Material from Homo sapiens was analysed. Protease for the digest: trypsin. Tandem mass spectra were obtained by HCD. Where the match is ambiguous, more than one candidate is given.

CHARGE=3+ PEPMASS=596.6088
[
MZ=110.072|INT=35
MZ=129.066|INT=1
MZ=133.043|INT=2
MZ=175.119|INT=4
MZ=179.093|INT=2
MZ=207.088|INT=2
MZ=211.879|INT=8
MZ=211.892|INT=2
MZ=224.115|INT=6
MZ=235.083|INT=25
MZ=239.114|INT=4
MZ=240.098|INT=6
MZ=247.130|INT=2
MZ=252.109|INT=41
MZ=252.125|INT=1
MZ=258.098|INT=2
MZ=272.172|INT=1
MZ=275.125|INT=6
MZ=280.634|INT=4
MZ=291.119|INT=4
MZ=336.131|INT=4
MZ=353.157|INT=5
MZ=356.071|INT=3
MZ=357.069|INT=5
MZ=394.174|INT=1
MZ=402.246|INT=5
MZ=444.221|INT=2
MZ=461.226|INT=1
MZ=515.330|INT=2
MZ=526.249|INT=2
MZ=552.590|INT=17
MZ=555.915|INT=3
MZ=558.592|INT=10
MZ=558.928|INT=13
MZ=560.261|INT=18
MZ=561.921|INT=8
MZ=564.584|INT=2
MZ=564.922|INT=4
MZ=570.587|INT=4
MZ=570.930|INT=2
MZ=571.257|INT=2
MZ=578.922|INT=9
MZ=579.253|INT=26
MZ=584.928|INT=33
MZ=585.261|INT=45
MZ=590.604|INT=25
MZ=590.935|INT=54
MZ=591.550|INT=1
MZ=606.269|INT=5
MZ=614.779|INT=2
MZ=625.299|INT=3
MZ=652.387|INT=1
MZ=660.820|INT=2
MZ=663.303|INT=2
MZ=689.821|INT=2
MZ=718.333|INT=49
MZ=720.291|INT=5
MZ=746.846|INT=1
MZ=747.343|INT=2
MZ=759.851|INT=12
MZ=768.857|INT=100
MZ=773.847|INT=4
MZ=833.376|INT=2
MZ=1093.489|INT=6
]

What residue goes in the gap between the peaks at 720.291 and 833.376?
Gap 113.085: leucine or isoleucine (L/I), residue mass 113.084.

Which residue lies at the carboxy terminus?
Arginine, symbol R.

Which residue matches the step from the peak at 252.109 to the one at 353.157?
Subtraction gives 101.048, which matches the residue mass of threonine (T) (101.048).

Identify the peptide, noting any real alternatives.
NHTGERPYLC(cam)PAC(cam)GR, probability 0.99

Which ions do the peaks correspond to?
imm H at 110.072 | imm C(cam) at 133.043 | y_1+ at 175.119 | a_2+ at 224.115 | b_2-NH3+ at 235.083 | int. HT at 239.114 | b_2+ at 252.109 | y_5++ at 280.634 | b_3-NH3+ at 336.131 | b_3+ at 353.157 | int. TGER at 444.221 | b_9-NH3++ at 526.249 | y_14+++ at 558.592 | y_14+++ isotope at 558.928 | y_5+ at 560.261 | p-H2O+++ at 590.604 | p-NH3+++ at 590.935 | b_10-NH3++ at 606.269 | b_10++ at 614.779 | y_10++ at 625.299 | b_11++ at 663.303 | y_11++ at 689.821 | y_12++ at 718.333 | y_6+ at 720.291 | y_13-H2O++ at 759.851 | y_13++ at 768.857 | y_7+ at 833.376 | y_9+ at 1093.489